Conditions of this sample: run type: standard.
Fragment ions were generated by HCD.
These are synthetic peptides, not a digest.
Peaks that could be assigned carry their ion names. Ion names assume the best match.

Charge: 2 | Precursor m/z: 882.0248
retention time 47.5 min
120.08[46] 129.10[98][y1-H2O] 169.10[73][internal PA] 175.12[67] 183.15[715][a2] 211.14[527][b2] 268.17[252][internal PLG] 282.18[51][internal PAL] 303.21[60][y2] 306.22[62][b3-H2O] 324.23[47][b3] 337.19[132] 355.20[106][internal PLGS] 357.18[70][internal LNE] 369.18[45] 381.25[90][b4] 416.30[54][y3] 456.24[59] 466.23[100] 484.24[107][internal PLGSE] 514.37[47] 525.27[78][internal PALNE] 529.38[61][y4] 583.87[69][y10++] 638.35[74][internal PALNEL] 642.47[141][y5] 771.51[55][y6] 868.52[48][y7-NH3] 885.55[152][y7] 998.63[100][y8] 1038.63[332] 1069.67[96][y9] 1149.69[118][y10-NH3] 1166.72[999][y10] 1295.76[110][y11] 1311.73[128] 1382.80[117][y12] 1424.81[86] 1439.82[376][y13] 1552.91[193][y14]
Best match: LPLGSEPALNELLLRK 0.99
Mods: none
Formula: C80H139N21O23
Precursor mass error: -0.1 ppm
Cleavages seen: 13 of 15
Residues the ladder does not order: L1-P2, R15-K16